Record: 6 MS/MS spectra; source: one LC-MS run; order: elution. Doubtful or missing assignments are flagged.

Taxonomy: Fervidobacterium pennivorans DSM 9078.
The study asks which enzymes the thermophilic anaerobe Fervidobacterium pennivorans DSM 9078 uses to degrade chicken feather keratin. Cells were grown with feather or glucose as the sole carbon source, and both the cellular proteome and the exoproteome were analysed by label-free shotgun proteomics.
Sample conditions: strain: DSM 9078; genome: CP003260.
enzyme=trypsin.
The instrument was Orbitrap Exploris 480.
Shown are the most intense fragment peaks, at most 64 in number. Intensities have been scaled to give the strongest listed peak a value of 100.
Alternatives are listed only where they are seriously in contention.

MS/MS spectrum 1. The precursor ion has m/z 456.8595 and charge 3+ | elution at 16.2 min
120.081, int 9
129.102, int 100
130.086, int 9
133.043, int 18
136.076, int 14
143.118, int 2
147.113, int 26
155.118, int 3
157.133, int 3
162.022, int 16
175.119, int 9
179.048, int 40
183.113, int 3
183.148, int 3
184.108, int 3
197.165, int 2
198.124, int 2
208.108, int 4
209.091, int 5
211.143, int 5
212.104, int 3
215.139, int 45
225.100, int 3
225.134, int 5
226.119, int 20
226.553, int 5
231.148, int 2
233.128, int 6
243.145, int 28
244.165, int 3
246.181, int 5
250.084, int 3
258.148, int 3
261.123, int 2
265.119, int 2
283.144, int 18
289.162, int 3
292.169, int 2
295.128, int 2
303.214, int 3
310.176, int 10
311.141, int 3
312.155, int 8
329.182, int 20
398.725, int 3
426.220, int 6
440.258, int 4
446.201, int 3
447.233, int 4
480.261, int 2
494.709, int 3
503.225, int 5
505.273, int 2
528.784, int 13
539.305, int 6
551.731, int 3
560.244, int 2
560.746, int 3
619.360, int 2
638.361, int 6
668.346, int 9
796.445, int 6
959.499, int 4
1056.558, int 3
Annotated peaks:
179.048: y_1
250.084: y_2
446.201: b_7++
503.225: b_8++
560.244: b_9++
494.709: b_8-NH3++
551.731: b_9-NH3++
120.081: imm(F)
133.043: imm(C(cam))
136.076: imm(Y)
560.746: b_9++ iso1
Best match: KFYAHDENNAC(cam)
Confidence in the match: 0.70
Not ruled out: something unlisted (confidence 0.30)
Neutral mass: 1367.557 Da

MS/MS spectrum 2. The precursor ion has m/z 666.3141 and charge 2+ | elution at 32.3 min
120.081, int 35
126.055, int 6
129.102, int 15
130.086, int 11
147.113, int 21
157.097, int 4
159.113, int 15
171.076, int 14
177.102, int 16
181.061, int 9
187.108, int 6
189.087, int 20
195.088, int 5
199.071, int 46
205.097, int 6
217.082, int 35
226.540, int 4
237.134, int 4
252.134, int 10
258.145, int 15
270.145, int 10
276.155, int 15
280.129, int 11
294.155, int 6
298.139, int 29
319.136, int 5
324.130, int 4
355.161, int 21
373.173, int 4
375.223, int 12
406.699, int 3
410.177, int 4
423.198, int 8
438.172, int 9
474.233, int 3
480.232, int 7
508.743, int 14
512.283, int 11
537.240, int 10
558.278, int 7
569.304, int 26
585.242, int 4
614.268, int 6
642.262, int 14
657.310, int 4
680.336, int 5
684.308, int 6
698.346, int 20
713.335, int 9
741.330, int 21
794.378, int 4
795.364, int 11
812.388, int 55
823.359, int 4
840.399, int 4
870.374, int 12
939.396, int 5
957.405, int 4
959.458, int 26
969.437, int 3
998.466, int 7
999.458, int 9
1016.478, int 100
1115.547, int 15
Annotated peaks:
147.113: y_1
276.155: y_2
375.223: y_3
512.283: y_4
569.304: y_5
698.346: y_6
812.388: y_7
406.699: y_7++
959.458: y_8
480.232: y_8++
1016.478: y_9
508.743: y_9++
1115.547: y_10
558.278: y_10++
217.082: b_2
373.173: b_4
957.405: b_9
129.102: y_1-H2O
130.086: y_1-NH3
258.145: y_2-H2O
680.336: y_6-H2O
794.378: y_7-H2O
795.364: y_7-NH3
998.466: y_9-H2O
999.458: y_9-NH3
199.071: b_2-H2O
298.139: b_3-H2O
355.161: b_4-H2O
939.396: b_9-H2O
189.087: a_2
657.310: prec-H2O++
157.097: int VG
159.113: int SV-CO
177.102: int GF-CO
187.108: int SV
195.088: int GH
205.097: int GF
237.134: int HV
294.155: int GHV
324.130: int EGH
423.198: int EGHV
438.172: int NEGH
120.081: imm(F)
Best match: ESVGFNEGHVEK
Confidence in the match: 0.99
Modifications: none; Elemental formula: C57H86N16O21; Monoisotopic mass: 1330.6153 Da; Share of listed intensity explained: 80%; Bonds covered: 10 of 11; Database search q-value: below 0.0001; Protein's organism: Fervidobacterium pennivorans; Neutral mass: 1330.614 Da

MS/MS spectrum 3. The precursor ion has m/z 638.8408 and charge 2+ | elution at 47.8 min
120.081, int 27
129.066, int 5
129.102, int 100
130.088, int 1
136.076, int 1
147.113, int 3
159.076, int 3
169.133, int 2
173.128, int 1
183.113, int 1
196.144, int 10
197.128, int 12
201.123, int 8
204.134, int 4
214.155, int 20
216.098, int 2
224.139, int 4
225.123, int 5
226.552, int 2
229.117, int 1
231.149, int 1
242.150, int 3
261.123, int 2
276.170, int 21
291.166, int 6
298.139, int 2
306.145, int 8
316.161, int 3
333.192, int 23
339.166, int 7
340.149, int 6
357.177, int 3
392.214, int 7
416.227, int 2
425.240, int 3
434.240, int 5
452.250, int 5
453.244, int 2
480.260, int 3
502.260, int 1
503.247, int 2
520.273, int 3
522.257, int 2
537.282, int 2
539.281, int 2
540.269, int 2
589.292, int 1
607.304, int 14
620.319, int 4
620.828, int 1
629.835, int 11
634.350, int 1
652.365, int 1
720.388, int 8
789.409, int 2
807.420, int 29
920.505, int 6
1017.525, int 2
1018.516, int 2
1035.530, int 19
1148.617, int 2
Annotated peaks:
147.113: y_1
204.134: y_2
291.166: y_3
392.214: y_4
520.273: y_5
607.304: y_6
720.388: y_7
807.420: y_8
920.505: y_9
1035.530: y_10
1148.617: y_11
242.150: b_2
357.177: b_3
129.102: y_1-H2O
130.088: y_1-NH3
502.260: y_5-H2O
503.247: y_5-NH3
589.292: y_6-H2O
789.409: y_8-H2O
1017.525: y_10-H2O
224.139: b_2-H2O
225.123: b_2-NH3
339.166: b_3-H2O
340.149: b_3-NH3
452.250: b_4-H2O
539.281: b_5-H2O
540.269: b_5-NH3
652.365: b_6-H2O
214.155: a_2
629.835: prec-H2O++
173.128: int IS-CO
183.113: int IS-H2O
201.123: int IS
216.098: int SQ
229.117: int ID
Best match: QIDISLSQTSGK
Confidence in the match: 0.99
Modifications: none; Elemental formula: C53H93N15O21; Monoisotopic mass: 1275.6670 Da; Share of listed intensity explained: 66%; Bonds covered: 11 of 11; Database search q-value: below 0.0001; Protein's organism: Fervidobacterium pennivorans; Neutral mass: 1275.667 Da

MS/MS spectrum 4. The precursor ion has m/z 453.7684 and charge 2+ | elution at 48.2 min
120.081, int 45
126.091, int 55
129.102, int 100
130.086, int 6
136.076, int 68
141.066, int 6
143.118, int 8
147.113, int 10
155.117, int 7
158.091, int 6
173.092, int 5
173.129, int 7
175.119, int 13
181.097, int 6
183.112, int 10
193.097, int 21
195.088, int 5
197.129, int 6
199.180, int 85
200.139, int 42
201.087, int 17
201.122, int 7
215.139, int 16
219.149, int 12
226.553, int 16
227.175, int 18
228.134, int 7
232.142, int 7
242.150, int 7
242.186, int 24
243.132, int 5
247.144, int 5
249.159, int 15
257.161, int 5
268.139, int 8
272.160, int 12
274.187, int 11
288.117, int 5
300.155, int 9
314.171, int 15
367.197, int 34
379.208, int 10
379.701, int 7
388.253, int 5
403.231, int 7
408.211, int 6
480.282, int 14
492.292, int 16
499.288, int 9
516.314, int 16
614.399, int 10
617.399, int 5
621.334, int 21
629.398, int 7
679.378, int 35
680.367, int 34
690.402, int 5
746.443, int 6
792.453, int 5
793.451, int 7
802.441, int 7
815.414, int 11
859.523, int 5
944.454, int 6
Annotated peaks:
367.197: y_3
480.282: y_4
680.367: y_6
793.451: y_7
227.175: b_2
199.180: a_2
314.171: int IAE
136.076: imm(Y)
Best match: IIAEIKGY
Confidence in the match: 0.50
Not ruled out: IIYEQLK (confidence 0.05); something unlisted (confidence 0.45)
The fragments do not clearly separate these candidates.
Neutral mass: 905.522 Da

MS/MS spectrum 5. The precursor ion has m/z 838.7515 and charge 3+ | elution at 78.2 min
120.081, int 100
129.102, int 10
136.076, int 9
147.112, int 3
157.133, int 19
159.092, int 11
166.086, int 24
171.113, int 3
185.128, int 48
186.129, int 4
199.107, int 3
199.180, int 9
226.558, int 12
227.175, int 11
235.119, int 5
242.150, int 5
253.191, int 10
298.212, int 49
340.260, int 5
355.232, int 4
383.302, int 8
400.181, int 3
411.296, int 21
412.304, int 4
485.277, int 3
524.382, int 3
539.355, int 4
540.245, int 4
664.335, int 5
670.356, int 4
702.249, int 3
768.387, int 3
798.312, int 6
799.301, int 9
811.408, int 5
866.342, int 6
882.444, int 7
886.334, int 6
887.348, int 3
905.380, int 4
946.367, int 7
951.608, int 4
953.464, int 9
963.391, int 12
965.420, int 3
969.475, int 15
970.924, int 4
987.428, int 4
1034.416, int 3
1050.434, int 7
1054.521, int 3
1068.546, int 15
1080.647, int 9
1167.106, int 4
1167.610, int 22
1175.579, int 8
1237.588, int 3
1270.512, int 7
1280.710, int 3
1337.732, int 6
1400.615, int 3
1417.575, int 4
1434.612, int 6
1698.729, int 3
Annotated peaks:
166.086: y_1
866.342: y_7
963.391: y_8
1050.434: y_9
1434.612: y_12
185.128: b_2
298.212: b_3
411.296: b_4
524.382: b_5
951.608: b_9
1080.647: b_10
946.367: y_8-NH3
1417.575: y_12-NH3
987.428: y_17-NH3++
157.133: a_2
383.302: a_4
171.113: int PT-CO
199.107: int PT
199.180: int LL-CO
227.175: int LL
235.119: int PH
242.150: int LQ
340.260: int LLL
355.232: int LLQ
120.081: imm(F)
136.076: imm(Y)
159.092: imm(W)
Best match: IALLLQGKNEPTWSPHYDNGNF
Confidence in the match: 0.90
Modifications: none; Elemental formula: C115H168N30O34; Monoisotopic mass: 2513.2339 Da; Share of listed intensity explained: 64%; Bonds covered: 10 of 21; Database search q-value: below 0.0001; Protein's organism: Fervidobacterium pennivorans; Neutral mass: 2513.233 Da

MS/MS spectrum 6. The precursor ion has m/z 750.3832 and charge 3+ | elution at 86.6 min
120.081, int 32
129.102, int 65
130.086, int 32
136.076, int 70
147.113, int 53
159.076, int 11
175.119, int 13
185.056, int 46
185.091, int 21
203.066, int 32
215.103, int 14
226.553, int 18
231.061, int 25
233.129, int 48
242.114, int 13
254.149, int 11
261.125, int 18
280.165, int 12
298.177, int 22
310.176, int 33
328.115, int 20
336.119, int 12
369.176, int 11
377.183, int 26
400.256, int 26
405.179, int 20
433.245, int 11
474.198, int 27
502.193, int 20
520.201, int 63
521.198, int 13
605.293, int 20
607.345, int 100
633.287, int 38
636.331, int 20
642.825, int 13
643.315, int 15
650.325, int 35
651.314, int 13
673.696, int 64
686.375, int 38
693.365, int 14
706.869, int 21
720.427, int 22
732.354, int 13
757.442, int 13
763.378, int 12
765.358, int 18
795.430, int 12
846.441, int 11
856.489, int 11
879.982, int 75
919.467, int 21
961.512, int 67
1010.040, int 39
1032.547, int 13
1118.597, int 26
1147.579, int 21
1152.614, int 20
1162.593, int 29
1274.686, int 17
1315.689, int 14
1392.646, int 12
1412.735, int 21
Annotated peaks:
147.113: y_1
310.176: y_2
607.345: y_5
720.427: y_6
879.982: y_15++
961.512: y_16++
1010.040: y_17++
673.696: y_17+++
231.061: b_2
328.115: b_3
1392.646: b_12
765.358: b_13++
129.102: y_1-H2O
130.086: y_1-NH3
203.066: a_2
280.165: int LPS-H2O
298.177: int LPS
120.081: imm(F)
136.076: imm(Y)
Best match: DDPYGLLRFEGEHLPSLYK
Confidence in the match: 0.90
Modifications: none; Elemental formula: C104H153N25O31; Monoisotopic mass: 2248.1164 Da; Share of listed intensity explained: 46%; Bonds covered: 8 of 18; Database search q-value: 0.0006; Protein's organism: Fervidobacterium pennivorans; Neutral mass: 2248.128 Da